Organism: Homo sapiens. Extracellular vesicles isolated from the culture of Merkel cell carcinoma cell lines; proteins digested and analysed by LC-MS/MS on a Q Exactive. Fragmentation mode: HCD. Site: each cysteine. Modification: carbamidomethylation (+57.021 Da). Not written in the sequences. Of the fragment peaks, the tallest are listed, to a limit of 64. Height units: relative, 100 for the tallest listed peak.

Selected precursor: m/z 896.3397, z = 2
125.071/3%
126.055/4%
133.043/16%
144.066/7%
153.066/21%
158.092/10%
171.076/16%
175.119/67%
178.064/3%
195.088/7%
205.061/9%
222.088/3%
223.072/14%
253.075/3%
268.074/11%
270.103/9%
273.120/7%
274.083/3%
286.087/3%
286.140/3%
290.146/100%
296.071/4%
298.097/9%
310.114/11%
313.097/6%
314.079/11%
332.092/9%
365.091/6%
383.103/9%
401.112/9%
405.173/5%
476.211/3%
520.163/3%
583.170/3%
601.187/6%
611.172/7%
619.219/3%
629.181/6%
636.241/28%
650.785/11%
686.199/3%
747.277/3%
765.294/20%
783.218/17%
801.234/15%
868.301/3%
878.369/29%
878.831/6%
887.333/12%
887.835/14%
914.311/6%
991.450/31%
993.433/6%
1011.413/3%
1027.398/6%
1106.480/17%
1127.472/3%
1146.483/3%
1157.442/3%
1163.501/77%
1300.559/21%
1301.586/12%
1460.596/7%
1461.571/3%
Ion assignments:
290.15 → y2
1163.50 → y10
175.12 → y1
991.45 → y8
878.37 → y7
636.24 → y5
1300.56 → y11
783.22 → b6-H2O
1106.48 → y9
133.04 → C(cam) immonium
801.23 → b6
887.84 → parent-NH3++
887.33 → parent-H2O++
310.11 → HGD internal
650.79 → y11++
314.08 → b2-H2O
158.09 → y1-NH3
270.10 → CH-CO internal
298.10 → CH internal
332.09 → b2
611.17 → b4-H2O
195.09 → HG internal
1460.60 → y12
273.12 → y2-NH3
144.07 → a1
601.19 → a4
1027.40 → b8
629.18 → b4
914.31 → b7
405.17 → y3
476.21 → y4
619.22 → y5-NH3
1146.48 → y10-NH3
286.14 → GDL internal
686.20 → b5
747.28 → y6-H2O
Matches:
1. (+42.01)-ECCHGDLLECADDR: confident, 99%
Theoretical neutral mass: 1790.6658 Da | Error: -0.5 ppm | Bonds covered: 12 of 13 | Protein match: Albumin (ALB, P02768) | Location: 268-281